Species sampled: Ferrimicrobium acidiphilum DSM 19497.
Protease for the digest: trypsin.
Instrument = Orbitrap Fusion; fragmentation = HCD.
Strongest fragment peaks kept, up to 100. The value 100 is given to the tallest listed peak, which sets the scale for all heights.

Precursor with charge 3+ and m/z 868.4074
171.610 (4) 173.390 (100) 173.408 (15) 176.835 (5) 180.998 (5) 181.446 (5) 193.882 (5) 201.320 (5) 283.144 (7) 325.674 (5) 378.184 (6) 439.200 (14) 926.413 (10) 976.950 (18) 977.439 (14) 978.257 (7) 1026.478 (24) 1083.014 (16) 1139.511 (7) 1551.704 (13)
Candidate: YFQIVTGNEPSYDHWLEYVKD
Match confidence: 0.90
Formula: C122H167N27O37
Error: -0.5 ppm
Bonds covered: 5 of 20
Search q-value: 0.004
Taxon: Ferrimicrobium acidiphilum
Ions assigned:
ion	m/z
y17 2+	1026.478
y16 2+	976.950
y18 2+	1083.014
b3	439.200
y12	1551.704
y15 2+	926.413
a2	283.144